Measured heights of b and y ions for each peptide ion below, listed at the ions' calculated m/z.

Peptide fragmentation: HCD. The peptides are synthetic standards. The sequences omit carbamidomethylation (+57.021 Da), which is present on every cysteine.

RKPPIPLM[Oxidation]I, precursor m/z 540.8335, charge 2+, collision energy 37
(132.102 0.11) = y1, (240.158 0.08) = b4++, (279.137 0.65) = y2, (285.203 0.18) = b2, (296.700 0.26) = b5++
(345.227 0.29) = b6++, (382.256 0.03) = b3, (392.221 0.09) = y3, (401.769 0.18) = b7++, (475.286 0.06) = b8++
(479.309 0.07) = b4, (489.274 0.27) = y4, (592.393 1.00) = b5, (689.446 0.05) = b6, (796.464 0.04) = y7
(802.530 0.28) = b7

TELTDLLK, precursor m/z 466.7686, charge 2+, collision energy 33
(147.113 0.19) = y1, (231.098 0.61) = b2, (260.197 0.25) = y2, (295.181 0.02) = y5++, (344.182 0.03) = b3
(373.281 0.17) = y3, (488.308 0.16) = y4, (589.356 0.44) = y5, (702.440 1.00) = y6, (831.482 0.17) = y7

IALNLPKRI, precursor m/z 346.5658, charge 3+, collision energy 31
(132.102 0.02) = y1, (185.128 0.22) = b2, (257.179 0.05) = y4++, (288.203 0.03) = y2, (313.721 0.04) = y5++
(370.742 0.11) = y6++, (412.255 0.02) = b4, (416.298 0.04) = y3, (427.285 0.08) = y7++, (462.803 0.08) = y8++
(513.351 1.00) = y4, (626.435 0.23) = y5, (740.478 0.57) = y6, (853.562 0.02) = y7

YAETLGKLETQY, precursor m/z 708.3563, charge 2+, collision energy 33
(182.081 0.32) = y1, (235.108 1.00) = b2, (310.140 0.12) = y2, (364.150 0.31) = b3, (411.187 0.07) = y3
(465.198 0.17) = b4, (578.282 0.08) = b5, (635.304 0.06) = b6, (653.314 0.03) = y5, (763.398 0.06) = b7
(781.409 0.12) = y6, (838.430 0.56) = y7, (876.483 0.11) = b8, (951.515 0.21) = y8, (1005.525 0.19) = b9
(1052.562 0.22) = y9, (1106.573 0.06) = b10, (1181.605 0.11) = y10, (1234.631 0.03) = b11, (1252.642 0.04) = y11

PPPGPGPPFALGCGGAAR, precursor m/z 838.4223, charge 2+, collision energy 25
(195.113 0.04) = b2, (349.187 0.02) = b4, (587.295 0.02) = y12++, (664.332 0.08) = y14++, (692.843 0.04) = y15++
(741.370 0.52) = y16++, (789.896 1.00) = y17++, (1173.583 0.05) = y12, (1327.658 0.03) = y14, (1384.679 0.03) = y15
(1481.732 0.15) = y16

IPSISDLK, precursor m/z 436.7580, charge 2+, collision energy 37
(147.113 0.51) = y1, (211.144 0.08) = b2, (260.197 1.00) = y2, (298.176 0.14) = b3, (375.224 0.13) = y3
(380.216 0.20) = y7++, (462.256 0.40) = y4, (575.340 0.28) = y5, (613.319 0.05) = b6, (662.372 0.82) = y6
(759.425 0.32) = y7

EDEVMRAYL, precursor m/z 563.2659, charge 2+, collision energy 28
(132.102 0.45) = y1, (245.077 0.20) = b2, (295.165 0.14) = y2, (374.119 0.18) = b3, (441.231 0.39) = y7++
(522.303 0.28) = y4, (653.344 1.00) = y5, (752.412 0.54) = y6, (760.329 0.05) = b6, (881.455 0.89) = y7
(994.430 0.12) = b8, (996.482 0.15) = y8